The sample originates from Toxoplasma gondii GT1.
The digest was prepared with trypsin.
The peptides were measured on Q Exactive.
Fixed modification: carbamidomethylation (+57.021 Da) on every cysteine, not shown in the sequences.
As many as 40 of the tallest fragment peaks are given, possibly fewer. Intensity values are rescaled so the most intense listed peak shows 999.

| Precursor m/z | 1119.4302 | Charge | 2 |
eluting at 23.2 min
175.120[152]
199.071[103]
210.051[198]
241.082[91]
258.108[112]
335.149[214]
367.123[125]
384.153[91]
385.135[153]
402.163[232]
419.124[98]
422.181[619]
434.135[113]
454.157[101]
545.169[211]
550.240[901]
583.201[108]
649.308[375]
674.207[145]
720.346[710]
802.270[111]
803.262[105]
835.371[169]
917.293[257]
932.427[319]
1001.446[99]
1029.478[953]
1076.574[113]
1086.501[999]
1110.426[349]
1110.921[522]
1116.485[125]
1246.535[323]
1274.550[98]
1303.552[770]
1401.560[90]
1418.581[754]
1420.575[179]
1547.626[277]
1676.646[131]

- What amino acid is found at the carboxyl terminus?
  The residue is arginine (R).

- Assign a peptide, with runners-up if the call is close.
  QESGCEEN[+0.9840]GCGPPDAVQSCR, very strong

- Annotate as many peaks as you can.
  175.120	y1
241.082	b2-17
258.108	b2
335.149	y2
384.153	b4-18
385.135	b4-17
402.163	b4
419.124	int. CEE
422.181	y3
434.135	int. ESGC
545.169	b5-17
550.240	y4
649.308	y5
674.207	b6-17
720.346	y6
802.270	b7-18
835.371	y7
917.293	b8-18
932.427	y8
1029.478	y9
1086.501	y10
1110.426	p-18^2
1110.921	p-17^2
1246.535	y11
1303.552	y12
1401.560	y13-17
1418.581	y13
1547.626	y14

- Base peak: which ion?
  m/z 1086.501 corresponds to y10, i.e. the last 10 residues (GPPDAVQSCR), charge 1+.

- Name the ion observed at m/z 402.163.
  The peak at m/z 402.163 is assigned to b4, which represents the first 4 residues (QESG), charge 1+.